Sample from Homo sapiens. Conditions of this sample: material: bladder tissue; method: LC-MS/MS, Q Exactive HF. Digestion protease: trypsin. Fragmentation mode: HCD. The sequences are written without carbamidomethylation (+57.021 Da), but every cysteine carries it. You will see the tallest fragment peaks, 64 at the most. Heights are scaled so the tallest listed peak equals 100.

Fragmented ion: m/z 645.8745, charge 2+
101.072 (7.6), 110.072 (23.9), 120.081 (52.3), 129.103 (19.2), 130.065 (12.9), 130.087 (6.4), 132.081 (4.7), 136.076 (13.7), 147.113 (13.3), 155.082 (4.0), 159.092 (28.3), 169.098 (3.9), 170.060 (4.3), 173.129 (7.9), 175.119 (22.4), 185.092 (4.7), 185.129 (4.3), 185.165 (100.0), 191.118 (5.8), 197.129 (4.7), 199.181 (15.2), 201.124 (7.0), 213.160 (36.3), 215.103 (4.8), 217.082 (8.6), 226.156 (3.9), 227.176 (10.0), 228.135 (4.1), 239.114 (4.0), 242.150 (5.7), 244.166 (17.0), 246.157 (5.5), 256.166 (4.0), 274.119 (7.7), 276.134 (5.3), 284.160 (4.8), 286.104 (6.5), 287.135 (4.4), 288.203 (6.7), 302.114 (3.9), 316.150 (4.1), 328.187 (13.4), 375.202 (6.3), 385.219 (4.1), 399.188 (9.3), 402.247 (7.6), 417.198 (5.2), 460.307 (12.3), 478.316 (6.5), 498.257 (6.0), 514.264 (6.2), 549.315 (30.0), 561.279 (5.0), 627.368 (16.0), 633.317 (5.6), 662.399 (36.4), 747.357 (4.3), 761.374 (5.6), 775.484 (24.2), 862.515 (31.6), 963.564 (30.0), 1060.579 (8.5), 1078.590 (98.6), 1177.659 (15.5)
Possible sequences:
- IVDTSLIFNIR	0.99
Modifications: none
Chemical formula: C59H99N15O17
Monoisotopic mass: 1289.7343 Da
Precursor error: +0.1 ppm
Share of listed intensity explained: 66%
Bonds covered: 10 of 10
Organism: Homo sapiens
Residues the ladder does not order: none
Assigned peaks: 175.12 = y1 | 288.20 = y2 | 402.25 = y3 | 549.32 = y4 | 662.40 = y5 | 775.48 = y6 | 862.52 = y7 | 963.56 = y8 | 1078.59 = y9 | 1177.66 = y10 | 213.16 = b2 | 328.19 = b3 | 385.22 = y3-17 | 1060.58 = y9-18 | 498.26 = b5-18 | 185.17 = a2 | 173.13 = SL-28 internal | 199.18 = LI-28 internal | 201.12 = SL internal | 215.10 = VD internal | 217.08 = DT internal | 227.18 = LI internal | 228.14 = NI internal | 316.15 = VDT internal | 375.20 = IFN internal | 417.20 = DTSL internal | 120.08 = imm F